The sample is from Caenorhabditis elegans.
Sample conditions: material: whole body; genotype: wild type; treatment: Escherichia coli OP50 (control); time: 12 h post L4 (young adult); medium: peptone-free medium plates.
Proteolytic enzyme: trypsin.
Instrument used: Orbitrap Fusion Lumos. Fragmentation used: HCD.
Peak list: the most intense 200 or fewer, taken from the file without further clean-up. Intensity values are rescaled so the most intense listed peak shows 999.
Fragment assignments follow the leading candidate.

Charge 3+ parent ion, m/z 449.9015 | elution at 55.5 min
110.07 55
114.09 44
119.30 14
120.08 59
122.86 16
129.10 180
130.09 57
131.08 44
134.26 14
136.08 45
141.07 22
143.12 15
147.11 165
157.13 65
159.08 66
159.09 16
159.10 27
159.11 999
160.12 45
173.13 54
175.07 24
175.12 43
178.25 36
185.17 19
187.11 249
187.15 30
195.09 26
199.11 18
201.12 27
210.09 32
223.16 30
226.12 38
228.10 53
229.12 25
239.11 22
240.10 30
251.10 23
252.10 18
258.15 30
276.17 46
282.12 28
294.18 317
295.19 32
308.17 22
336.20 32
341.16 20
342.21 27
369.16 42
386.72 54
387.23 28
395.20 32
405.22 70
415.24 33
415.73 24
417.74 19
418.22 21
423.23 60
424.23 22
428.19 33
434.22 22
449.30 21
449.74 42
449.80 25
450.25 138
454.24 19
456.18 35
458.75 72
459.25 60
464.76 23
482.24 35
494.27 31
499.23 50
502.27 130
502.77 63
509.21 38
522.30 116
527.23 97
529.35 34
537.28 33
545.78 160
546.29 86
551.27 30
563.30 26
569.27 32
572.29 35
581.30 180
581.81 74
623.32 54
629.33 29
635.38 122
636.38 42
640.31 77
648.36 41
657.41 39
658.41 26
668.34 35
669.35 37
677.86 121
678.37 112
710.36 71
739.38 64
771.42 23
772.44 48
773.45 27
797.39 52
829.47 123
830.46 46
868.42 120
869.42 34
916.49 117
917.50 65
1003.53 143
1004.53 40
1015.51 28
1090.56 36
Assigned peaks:
147.11  y1+
294.18  y2+
423.23  y3+
522.30  y4+
635.38  y5+
772.44  y6+
386.72  y6++
829.47  y7+
415.24  y7++
916.49  y8+
458.75  y8++
1003.53  y9+
502.27  y9++
1090.56  y10+
545.78  y10++
581.30  y11++
187.11  b2+
258.15  b3+
129.10  y1-H2O+
130.09  y1-NH3+
276.17  y2-H2O+
405.22  y3-H2O+
537.28  y10-NH3++
572.29  y11-H2O++
454.24  b10-H2O++
159.11  a2+
131.08  internal AS-CO
141.07  internal AS-H2O
159.08  internal AS
175.07  internal SS
201.12  internal VE-CO
229.12  internal VE
282.12  internal SGH
308.17  internal GHI
342.21  internal IVE
369.16  internal SSGH
110.07  immonium H
120.08  immonium F
160.12  a2+ M+1
295.19  y2+ M+1
387.23  y6++ M+1
424.23  y3+ M+1
459.25  y8++ M+1
502.77  y9++ M+1
546.29  y10++ M+1
581.81  y11++ M+1
636.38  y5+ M+1
773.45  y6+ M+1
830.46  y7+ M+1
917.50  y8+ M+1
1004.53  y9+ M+1
Candidate: SVASSSGHIVEFK
Estimated probability: 99%
Modified residues: none
Mass error: -0.3 ppm
Share of listed intensity explained: 65%
Bond coverage: 11 of 12
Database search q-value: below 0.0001
Source protein: Proteasomal ubiquitin receptor ADRM1 homolog (rpn-13, Q09289)
Residues: 10-22
Observed mass: 1346.683 Da
Stretches of unproven order: S1-V2